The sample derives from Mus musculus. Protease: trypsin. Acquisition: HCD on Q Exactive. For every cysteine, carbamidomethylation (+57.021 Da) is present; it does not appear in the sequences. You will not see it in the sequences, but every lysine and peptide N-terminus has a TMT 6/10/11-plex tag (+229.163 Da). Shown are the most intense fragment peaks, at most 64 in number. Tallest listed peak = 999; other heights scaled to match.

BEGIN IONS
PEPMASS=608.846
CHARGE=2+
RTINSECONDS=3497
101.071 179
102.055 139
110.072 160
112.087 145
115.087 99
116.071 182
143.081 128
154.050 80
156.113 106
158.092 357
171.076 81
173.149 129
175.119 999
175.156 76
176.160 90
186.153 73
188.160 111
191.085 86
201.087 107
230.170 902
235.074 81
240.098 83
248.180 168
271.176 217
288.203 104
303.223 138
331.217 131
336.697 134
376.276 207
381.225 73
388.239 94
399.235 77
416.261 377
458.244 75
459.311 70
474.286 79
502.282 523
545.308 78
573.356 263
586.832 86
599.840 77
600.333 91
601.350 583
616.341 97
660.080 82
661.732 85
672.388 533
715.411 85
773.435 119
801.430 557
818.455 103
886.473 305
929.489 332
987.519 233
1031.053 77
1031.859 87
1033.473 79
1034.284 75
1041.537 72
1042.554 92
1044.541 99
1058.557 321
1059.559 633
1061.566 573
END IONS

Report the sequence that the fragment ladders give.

Precursor (2+) at m/z 608.846: neutral mass 1215.677 Da.

Reading the y ions from the C-terminus, with water plus a proton (19.018) as the start:
y1 175.119: +156.101 = R
y2 288.203: +113.084 = L/I
y3 416.261: +128.058 = Q
y4 545.308: +129.047 = E
y5 616.341: +71.033 = A
y6 715.411: +99.070 = V
y8 886.473: +171.062 = a gap consistent with G + N
Between the last y ion and the whole peptide (MH+): 330.21 = T with the terminal +229.16

From the N-terminus, the b series, with one proton (1.007) as its origin:
b1 331.217: +330.210 = T with the terminal +229.16
b2 388.239: +57.022 = G
b3 502.282: +114.043 = N
b4 601.350: +99.068 = V
b5 672.388: +71.038 = A
b6 801.430: +129.042 = E
b7 929.489: +128.059 = Q
Remaining mass between the last b ion and MH+ - H2O: 269.19 = a gap consistent with L/I + R

Match = TGNVAEQLR, mass (calc.) = 1215.677 Da. Note that the steps do not separate L from I.

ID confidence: confident, 99%
Ions assigned: 101.07 imm. Q, 102.06 imm. E, 112.09 imm. R-NH3, 158.09 y1-NH3, 175.12 y1, 201.09 int AE, 230.17 cleaved tag, 271.18 y2-NH3, 288.20 y2, 303.22 a1, 331.22 b1, 388.24 b2, 399.24 y3-NH3, 416.26 y3, 474.29 a3, 502.28 b3, 545.31 y4, 573.36 a4, 599.84 prec-H2O 2+, 600.33 prec-NH3 2+, 601.35 b4, 616.34 y5, 672.39 b5, 715.41 y6, 773.44 a6, 801.43 b6, 886.47 y8, 929.49 b7